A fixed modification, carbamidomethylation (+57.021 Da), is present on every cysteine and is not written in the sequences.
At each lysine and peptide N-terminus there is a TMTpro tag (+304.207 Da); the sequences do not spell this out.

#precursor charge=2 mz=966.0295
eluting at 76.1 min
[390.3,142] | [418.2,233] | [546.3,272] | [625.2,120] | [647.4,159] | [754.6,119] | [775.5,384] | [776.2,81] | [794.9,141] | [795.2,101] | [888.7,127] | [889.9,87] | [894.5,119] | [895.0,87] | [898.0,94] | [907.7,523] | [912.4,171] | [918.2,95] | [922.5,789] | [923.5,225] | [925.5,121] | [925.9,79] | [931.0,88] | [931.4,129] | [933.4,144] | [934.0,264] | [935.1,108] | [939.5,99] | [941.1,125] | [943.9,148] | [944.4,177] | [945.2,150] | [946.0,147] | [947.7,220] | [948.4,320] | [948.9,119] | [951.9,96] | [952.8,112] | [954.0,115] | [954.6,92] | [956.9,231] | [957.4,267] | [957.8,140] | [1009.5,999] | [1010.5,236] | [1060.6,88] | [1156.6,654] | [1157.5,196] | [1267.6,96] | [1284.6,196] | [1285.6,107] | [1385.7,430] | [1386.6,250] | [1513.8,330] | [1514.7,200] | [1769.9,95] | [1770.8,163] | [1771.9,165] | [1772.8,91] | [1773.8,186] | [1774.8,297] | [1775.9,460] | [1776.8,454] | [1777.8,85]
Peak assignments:
625.2 → y5
912.4 → y8 +STV
1009.5 → y9 +P
1156.6 → y10 +F
1284.6 → y11 +Q
1385.7 → y12 +T
1513.8 → y13 +Q
418.2 → b1 +L
546.3 → b2 +Q
647.4 → b3 +T
775.5 → b4 +Q
922.5 → b5 +F
1267.6 → y11-NH3
390.3 → a1
894.5 → y8-H2O or a5
956.9 → prec-H2O++
923.5 → b5 M+1
1010.5 → y9 M+1
1157.5 → y10 M+1
1285.6 → y11 M+1
1386.6 → y12 M+1
1514.7 → y13 M+1
Peptide candidates:
#1 LQTQFPSTVSTVYR 0.99
Mods: only the fixed ones | Formula: C81[13C]7H140N20[15N]2O26 | Error: -2.1 ppm | Cleavages seen: 7 of 13 | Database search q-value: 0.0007 | From protein: Cytoplasmic tRNA 2-thiolation protein 2 (CTU2, Q2VPK5) | Organism: Homo sapiens

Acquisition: Species sampled: Homo sapiens. Ramos cells treated with competitors (50 µM, 3 h) then alkyne probes (10 µM, 1 h); lysate click-conjugated to biotin-azide, streptavidin-enriched, on-bead trypsin digest, TMT labelled, fractionated; C18 nanoLC, Orbitrap MS3-based TMT quantification. The digesting enzyme was trypsin. Fragmentation by CID. Expect fragment mass errors of up to 0.5 m/z.